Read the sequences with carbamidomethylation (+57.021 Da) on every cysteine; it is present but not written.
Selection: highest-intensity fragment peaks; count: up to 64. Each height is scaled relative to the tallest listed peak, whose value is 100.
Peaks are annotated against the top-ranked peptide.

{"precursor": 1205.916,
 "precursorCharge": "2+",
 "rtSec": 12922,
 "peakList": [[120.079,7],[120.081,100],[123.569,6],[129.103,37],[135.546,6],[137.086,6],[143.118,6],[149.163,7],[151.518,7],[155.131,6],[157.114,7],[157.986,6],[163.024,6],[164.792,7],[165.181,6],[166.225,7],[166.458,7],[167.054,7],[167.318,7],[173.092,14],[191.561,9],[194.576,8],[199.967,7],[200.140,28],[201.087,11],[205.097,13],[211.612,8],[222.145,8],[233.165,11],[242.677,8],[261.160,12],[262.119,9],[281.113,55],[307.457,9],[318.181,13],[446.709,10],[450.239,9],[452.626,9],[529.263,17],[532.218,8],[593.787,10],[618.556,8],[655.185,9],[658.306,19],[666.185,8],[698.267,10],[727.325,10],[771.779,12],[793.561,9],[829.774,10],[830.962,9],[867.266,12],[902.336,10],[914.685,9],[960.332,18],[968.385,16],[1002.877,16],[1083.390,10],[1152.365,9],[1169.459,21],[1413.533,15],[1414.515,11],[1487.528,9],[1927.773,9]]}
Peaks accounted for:
281.113 → y2 +FD
201.087 → b2 +AE
529.263 → b5 +AKE
658.306 → b6 +E
1083.390 → b9 +S(ph)EE
727.325 → b7-H3PO4
829.774 → b14-H3PO4++
960.332 → b17-H3PO4++
173.092 → a2
262.119 → internal GFG
318.181 → internal FGL
120.081 → imm(F)
Shortlist:
  AEAKEES(ph)EES(ph)DEDM(ox)GFGLFD (fairly confident)
Theoretical neutral mass: 2409.8121 Da | Bond coverage: 5 of 19 | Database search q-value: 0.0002 | Protein match: Large ribosomal subunit protein uL10 (Rplp0, P14869) | Protein's organism: Mus musculus | Residues whose order the peaks leave open: A1-E2, A3-E5, S7-E9, S10-L18, F19-D20

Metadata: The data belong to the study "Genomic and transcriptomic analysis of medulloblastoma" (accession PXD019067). Sampled organism(s): Mus musculus. The study asks how loss of the nuclear-envelope phosphatase CTDNEP1 drives MYC-amplified medulloblastoma. Label-free phosphoproteomics compared primary cerebellar neural progenitor cells from Ctdnep1 conditional knockout mice with control mice to find candidate CTDNEP1 substrates. Peptides were produced with trypsin as the protease. Recorded on LTQ Orbitrap Elite.